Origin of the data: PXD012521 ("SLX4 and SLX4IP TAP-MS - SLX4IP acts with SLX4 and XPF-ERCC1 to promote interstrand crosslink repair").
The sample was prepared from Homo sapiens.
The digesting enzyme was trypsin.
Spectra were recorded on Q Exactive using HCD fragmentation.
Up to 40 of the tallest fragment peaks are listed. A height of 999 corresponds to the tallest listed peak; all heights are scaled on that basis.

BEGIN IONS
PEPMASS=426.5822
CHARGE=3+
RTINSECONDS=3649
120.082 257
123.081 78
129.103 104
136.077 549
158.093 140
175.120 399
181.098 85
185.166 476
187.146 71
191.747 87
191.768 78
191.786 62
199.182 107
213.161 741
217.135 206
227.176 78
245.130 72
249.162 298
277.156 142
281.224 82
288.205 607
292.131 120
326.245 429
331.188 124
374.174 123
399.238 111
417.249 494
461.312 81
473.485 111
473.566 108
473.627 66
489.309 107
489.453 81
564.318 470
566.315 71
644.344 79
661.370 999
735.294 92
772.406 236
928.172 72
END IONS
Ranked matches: {"VLLYQPFELR": "99%"}
Calculated monoisotopic mass: 1276.7180 Da; Explained intensity: 86%; Protein match: Structure-specific endonuclease subunit SLX4 (SLX4, Q8IY92); Residues: 1770-1779; Species: Homo sapiens; Order not shown by the fragments: V1-L2
Assigned peaks:
ion	m/z
imm(F)	120.08
imm(Y)	136.08
y1-NH3	158.09
y1	175.12
a2	185.17
internal LL-CO	199.18
b2	213.16
internal PF-CO	217.14
internal LL	227.18
internal PF	245.13
internal LY-CO	249.16
internal LY	277.16
y2	288.21
internal YQ	292.13
b3	326.25
y5(2+)	331.19
internal PFE	374.17
y3-H2O	399.24
y3	417.25
a4	461.31
b4	489.31
y4	564.32
y5-NH3	644.34
y5	661.37
y6-NH3	772.41